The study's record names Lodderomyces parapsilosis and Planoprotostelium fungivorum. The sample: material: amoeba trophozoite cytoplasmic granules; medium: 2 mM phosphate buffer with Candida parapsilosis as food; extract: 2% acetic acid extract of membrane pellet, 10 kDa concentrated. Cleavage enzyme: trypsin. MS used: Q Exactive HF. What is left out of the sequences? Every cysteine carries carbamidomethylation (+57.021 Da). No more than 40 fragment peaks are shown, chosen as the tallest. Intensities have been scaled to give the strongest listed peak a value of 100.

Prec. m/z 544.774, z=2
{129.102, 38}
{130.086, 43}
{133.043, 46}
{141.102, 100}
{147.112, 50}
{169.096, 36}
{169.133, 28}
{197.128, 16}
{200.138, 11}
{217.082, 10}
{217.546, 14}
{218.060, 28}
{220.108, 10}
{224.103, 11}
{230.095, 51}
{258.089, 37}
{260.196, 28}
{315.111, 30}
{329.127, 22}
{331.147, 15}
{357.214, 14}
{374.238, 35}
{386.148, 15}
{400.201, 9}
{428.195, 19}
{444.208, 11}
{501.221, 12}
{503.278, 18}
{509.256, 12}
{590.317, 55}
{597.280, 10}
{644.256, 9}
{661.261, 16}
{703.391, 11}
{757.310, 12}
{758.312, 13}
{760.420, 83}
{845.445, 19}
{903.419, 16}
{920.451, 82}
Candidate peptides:
#1 APCGLSENIK | very high
PTMs: only the fixed ones
Elemental formula: C45H77N13O16S
Backbone bonds with an ion: 9 of 9
Protein: Transglycosylase SLT domain-containing protein (PROFUN_10692, A0A2P6N9K4)
Precursor neutral mass: 1087.533 Da
Order taken from the database: none
Peak assignments: y1-H2O = 129.102; y1-NH3 = 130.086; imm. C(cam) = 133.043; a2 = 141.102; y1 = 147.112; b2 = 169.096; internal SE = 217.082; internal CG = 218.060; internal PC-CO = 230.095; internal PC = 258.089; y2 = 260.196; internal PCG = 315.111; b3 = 329.127; y3-NH3 = 357.214; y3 = 374.238; b4 = 386.148; internal PCGL = 428.195; internal LSEN = 444.208; y4 = 503.278; y9++ = 509.256; y5 = 590.317; y6 = 703.391; y7 = 760.420; y8-NH3 = 903.419; y8 = 920.451